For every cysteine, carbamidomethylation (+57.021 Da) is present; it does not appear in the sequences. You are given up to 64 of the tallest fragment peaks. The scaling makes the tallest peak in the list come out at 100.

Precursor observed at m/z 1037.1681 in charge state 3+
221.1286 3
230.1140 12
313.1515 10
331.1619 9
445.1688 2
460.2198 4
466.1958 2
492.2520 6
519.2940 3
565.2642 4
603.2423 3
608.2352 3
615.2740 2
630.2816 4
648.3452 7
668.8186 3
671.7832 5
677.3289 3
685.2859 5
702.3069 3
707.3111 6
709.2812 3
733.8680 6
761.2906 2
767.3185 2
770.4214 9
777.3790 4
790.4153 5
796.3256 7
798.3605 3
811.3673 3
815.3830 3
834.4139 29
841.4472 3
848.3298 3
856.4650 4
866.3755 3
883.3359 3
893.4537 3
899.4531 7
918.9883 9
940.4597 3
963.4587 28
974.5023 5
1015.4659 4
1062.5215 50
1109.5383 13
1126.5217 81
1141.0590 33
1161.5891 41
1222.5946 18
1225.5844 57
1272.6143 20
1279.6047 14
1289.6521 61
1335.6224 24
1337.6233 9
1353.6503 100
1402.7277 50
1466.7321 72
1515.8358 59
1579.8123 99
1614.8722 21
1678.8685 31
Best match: TQTFSTYSDNQSAVLIQVYEGERPM[Oxidation]TK
Confidence: secure
Modifications: oxidation on M25
Formula: C134H209N35O48S
Monoisotopic mass: 3108.4710 Da
Mass error: +3.7 ppm
From protein: Chaperonin protein BiP (BN1205_095730, A0A0F7V8D8)
Protein positions: 455-481
Species: Toxoplasma gondii
Precursor neutral mass: 3108.482 Da
Peaks accounted for:
221.1286 3 ?
230.1140 12 b2
313.1515 10 b3-H2O
331.1619 9 b3
445.1688 2 int. SDNQ
460.2198 4 b4-H2O
466.1958 2 ?
492.2520 6 y4
519.2940 3 ?
565.2642 4 b5
603.2423 3 ?
608.2352 3 ?
615.2740 2 ?
630.2816 4 ?
648.3452 7 y5
668.8186 3 y11-NH3++
671.7832 5 ?
677.3289 3 y11++
685.2859 5 ?
702.3069 3 ?
707.3111 6 ?
709.2812 3 ?
733.8680 6 y12++
761.2906 2 ?
767.3185 2 ?
770.4214 9 y7-CH4SO
777.3790 4 ?
790.4153 5 y13++
796.3256 7 ?
798.3605 3 ?
811.3673 3 b7-H2O
815.3830 3 ?
834.4139 29 y7
841.4472 3 ?
848.3298 3 ?
856.4650 4 ?
866.3755 3 ?
883.3359 3 ?
893.4537 3 ?
899.4531 7 ?
918.9883 9 y16++
940.4597 3 ?
963.4587 28 y8
974.5023 5 y17-NH3++
1015.4659 4 ?
1062.5215 50 y9-CH4SO
1109.5383 13 ?
1126.5217 81 y9
1141.0590 33 y20++
1161.5891 41 y10-CH4SO
1222.5946 18 y21++
1225.5844 57 y10
1272.6143 20 ?
1279.6047 14 ?
1289.6521 61 y11-CH4SO
1335.6224 24 y11-H2O
1337.6233 9 ?
1353.6503 100 y11
1402.7277 50 y12-CH4SO
1466.7321 72 y12
1515.8358 59 ?
1579.8123 99 y13
1614.8722 21 ?
1678.8685 31 y14

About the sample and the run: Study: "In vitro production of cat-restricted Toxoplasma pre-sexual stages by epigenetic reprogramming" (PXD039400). Species in the dataset: Homo sapiens and Toxoplasma gondii RH. Sample details: strain: RH AP2XII-1 mAID / AP2XI-2 mAID; material: infected human foreskin fibroblast cells; genotype: AP2XII-1 and AP2XI-2 conditional double knockdown (auxin-inducible degron); treatment: indole-3-acetic acid (AP2 depletion); time: 48 h; medium: DMEM with 10% fetal bovine serum. For digestion, trypsin was used. Instrument of acquisition: Q Exactive HF.